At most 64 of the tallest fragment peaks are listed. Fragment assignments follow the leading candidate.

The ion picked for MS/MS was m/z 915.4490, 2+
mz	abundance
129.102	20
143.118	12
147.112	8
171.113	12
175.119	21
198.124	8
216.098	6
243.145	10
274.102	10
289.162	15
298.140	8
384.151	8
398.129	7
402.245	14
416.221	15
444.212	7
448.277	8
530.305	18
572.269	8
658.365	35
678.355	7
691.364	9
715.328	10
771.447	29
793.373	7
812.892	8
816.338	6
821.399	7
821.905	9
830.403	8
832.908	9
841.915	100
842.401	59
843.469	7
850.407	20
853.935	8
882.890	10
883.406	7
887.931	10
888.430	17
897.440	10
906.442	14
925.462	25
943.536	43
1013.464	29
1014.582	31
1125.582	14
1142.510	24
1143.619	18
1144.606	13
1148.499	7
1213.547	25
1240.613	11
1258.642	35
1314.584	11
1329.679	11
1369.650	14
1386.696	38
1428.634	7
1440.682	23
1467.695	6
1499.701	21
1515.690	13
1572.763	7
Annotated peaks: [(175.119, "y1+ +R"), (289.162, "y2+ +N"), (402.245, "y3+ +L"), (530.305, "y4+ +Q"), (658.365, "y5+ +Q"), (771.447, "y6+ +L"), (943.536, "y8+ +TA"), (1143.619, "y10+ +EA"), (1258.642, "y11+ +D"), (1329.679, "y12+ +A"), (1386.696, "y13+ +G"), (1572.763, "y15+ +GE"), (830.403, "y16++ +S"), (171.113, "b2+ +AV"), (444.212, "b5+ +SGE"), (572.269, "b7+ +GA"), (816.338, "b9+ +DE"), (821.399, "y16-H2O++"), (143.118, "a2+"), (906.442, "prec-H2O++"), (274.102, "internal-SGE"), (821.905, "y16-H2O++ isotope")]
Proposed peptides:
* AVSGEGADEATALQQLNR, 99%
Modified residues: none
Theoretical neutral mass: 1828.8915 Da
Error: -4.4 ppm
Intensity explained: 36%
Backbone bonds with an ion: 14 of 17
Termini: one end was not made by the enzyme
Residues whose order the peaks leave open: A1-V2, G4-E5, T11-A12

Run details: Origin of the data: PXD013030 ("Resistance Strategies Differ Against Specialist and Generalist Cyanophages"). Enzyme used for proteolysis: trypsin. Fragmentation: HCD; instrument: Q Exactive.